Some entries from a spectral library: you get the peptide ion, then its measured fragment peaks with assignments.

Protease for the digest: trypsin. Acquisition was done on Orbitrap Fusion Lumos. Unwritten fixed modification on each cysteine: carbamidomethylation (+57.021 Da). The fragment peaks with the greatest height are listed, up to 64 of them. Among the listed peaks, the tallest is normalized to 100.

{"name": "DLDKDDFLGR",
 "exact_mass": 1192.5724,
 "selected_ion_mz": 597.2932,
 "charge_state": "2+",
 "peak_mz": [110.071, 120.081, 129.102, 129.113, 130.086, 136.076, 147.113, 158.093, 175.118, 183.113, 185.129, 201.123, 214.288, 215.114, 215.138, 223.154, 226.118, 229.118, 232.139, 244.129, 251.149, 253.093, 263.102, 310.175, 323.918, 336.128, 344.148, 345.224, 354.140, 359.156, 363.720, 378.129, 388.218, 393.994, 417.211, 417.722, 474.727, 492.293, 544.774, 569.254, 579.280, 587.265, 588.288, 607.318, 705.320, 722.345, 726.430, 769.447, 795.322, 850.440, 885.444, 908.426, 944.469, 947.453, 948.453, 965.247, 965.465, 979.441, 1023.047, 1057.549, 1060.532, 1078.553, 1170.622, 1193.581],
 "height": [13, 5, 30, 2, 2, 3, 4, 2, 9, 2, 2, 66, 2, 3, 3, 12, 16, 14, 9, 13, 11, 6, 3, 6, 2, 2, 3, 6, 3, 4, 3, 4, 2, 2, 6, 2, 3, 32, 5, 4, 2, 4, 10, 40, 2, 84, 8, 2, 3, 62, 3, 2, 7, 2, 4, 3, 92, 2, 2, 5, 4, 19, 2, 100],
 "annotation": ["", "Imm-F", "", "Imm-R", "", "", "", "y(1)-NH3", "y(1)", "", "", "a(2)", "", "y(2)-NH3", "", "", "", "b(2)", "y(2)", "int(DK)", "", "", "int(DF)", "", "", "", "b(3)", "y(3)", "", "int(DKD)", "", "int(DDF)", "", "", "y(7)-NH3²⁺", "", "y(8)-NH3²⁺", "y(4)", "", "b(5)-H2O", "", "b(5)", "parent-H2O²⁺", "y(5)", "y(6)-NH3", "y(6)", "", "", "", "y(7)", "", "", "", "y(8)-H2O", "", "", "y(8)", "", "", "", "y(9)-H2O", "y(9)", "", "parent"]}
Confidence in the match: 0.99

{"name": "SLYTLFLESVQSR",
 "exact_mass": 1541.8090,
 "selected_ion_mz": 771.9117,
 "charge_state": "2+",
 "peak_mz": [100.234, 110.184, 120.081, 121.621, 126.724, 131.258, 136.076, 173.128, 173.144, 174.412, 175.119, 199.289, 201.123, 215.138, 237.124, 247.108, 262.151, 265.115, 284.161, 360.191, 361.038, 364.186, 370.912, 373.183, 390.208, 429.209, 447.220, 465.234, 471.287, 489.276, 560.303, 576.306, 705.352, 707.373, 818.435, 965.503, 1030.485, 1078.584, 1179.639, 1342.692, 1347.610],
 "height": [2, 2, 2, 2, 2, 2, 37, 29, 4, 3, 8, 3, 18, 4, 6, 9, 6, 6, 3, 9, 4, 7, 4, 6, 7, 4, 17, 9, 3, 8, 5, 33, 38, 4, 50, 100, 5, 36, 33, 16, 5],
 "annotation": ["", "", "Imm-F", "", "", "", "Imm-Y", "a(2)", "", "", "y(1)", "", "b(2)", "int(TL)", "", "", "y(2)", "", "", "", "", "b(3)", "", "y(3)-NH3", "y(3)", "", "b(4)-H2O", "b(4)", "", "y(4)", "b(5)-H2O", "y(5)", "y(6)", "b(6)-H2O", "y(7)", "y(8)", "", "y(9)", "y(10)", "y(11)", ""]}
Confidence in the match: 0.99

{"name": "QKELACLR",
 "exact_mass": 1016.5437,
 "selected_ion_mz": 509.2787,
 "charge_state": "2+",
 "peak_mz": [101.070, 128.081, 129.102, 136.075, 147.113, 148.150, 159.091, 175.119, 194.126, 195.113, 208.662, 221.138, 222.122, 239.124, 239.150, 240.133, 246.232, 257.160, 261.155, 271.176, 286.139, 288.201, 333.156, 345.157, 350.182, 351.165, 368.192, 369.176, 386.201, 392.185, 431.206, 448.233, 454.267, 456.190, 457.214, 481.281, 482.264, 485.716, 486.220, 491.763, 492.258, 519.270, 570.295, 632.354, 743.392, 744.383, 761.395, 871.414, 872.438, 889.489, 958.283, 987.459, 999.534],
 "height": [1, 2, 26, 2, 2, 2, 2, 7, 1, 1, 1, 1, 6, 2, 20, 19, 1, 1, 1, 2, 2, 3, 1, 1, 1, 8, 2, 10, 3, 4, 2, 14, 2, 1, 4, 1, 4, 2, 2, 4, 3, 35, 3, 39, 6, 2, 72, 2, 2, 11, 1, 7, 100],
 "annotation": ["a(1)", "", "", "", "", "", "", "y(1)", "", "", "", "", "", "", "b(2)-H2O", "b(2)-NH3", "", "b(2)", "", "y(2)-NH3", "", "y(2)", "", "int(LAC)", "", "", "b(3)-H2O", "b(3)-NH3", "b(3)", "", "y(3)-NH3", "y(3)", "", "", "", "b(4)-H2O", "b(4)-NH3", "", "", "", "", "y(4)", "", "y(5)", "y(6)-H2O", "", "y(6)", "", "", "y(7)", "", "", ""]}
Confidence in the match: 0.99